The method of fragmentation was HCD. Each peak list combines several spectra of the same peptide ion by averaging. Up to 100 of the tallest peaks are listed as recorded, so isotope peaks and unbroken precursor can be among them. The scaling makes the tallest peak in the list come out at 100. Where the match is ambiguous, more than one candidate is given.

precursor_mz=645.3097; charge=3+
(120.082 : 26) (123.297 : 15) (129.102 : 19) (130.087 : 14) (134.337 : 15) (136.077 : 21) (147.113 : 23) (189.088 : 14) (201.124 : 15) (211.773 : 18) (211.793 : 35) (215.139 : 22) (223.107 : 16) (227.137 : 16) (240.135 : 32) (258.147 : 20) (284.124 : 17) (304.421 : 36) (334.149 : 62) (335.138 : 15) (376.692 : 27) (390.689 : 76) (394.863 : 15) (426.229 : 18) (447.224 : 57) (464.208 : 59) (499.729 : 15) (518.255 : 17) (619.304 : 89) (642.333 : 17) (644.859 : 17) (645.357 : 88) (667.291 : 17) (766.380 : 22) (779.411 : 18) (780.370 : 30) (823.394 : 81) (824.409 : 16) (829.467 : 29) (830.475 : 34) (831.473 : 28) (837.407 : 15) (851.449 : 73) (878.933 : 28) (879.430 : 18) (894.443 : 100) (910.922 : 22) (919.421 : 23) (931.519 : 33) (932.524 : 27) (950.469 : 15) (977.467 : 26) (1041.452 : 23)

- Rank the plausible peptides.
  IPADHM(ox)VLM(ox)AGFTAGNEK (secure)

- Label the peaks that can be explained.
  y1 at 147.113, y4 at 447.224, y5 at 518.255, y6 at 619.304, y7 at 766.380, y8 at 823.394, y9 at 894.443, y10 at 1041.452, y17^2+ at 910.922, b7 at 780.370, b7^2+ at 390.689, y1-H2O at 129.102, y1-NH3 at 130.087, y2-H2O at 258.147, y10-CH4SO at 977.467, b8-CH4SO at 829.467, PAD internal at 284.124, PADHM(ox)V internal at 667.291, imm(F) at 120.082, y8 isotope at 824.409

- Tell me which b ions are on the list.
  b7.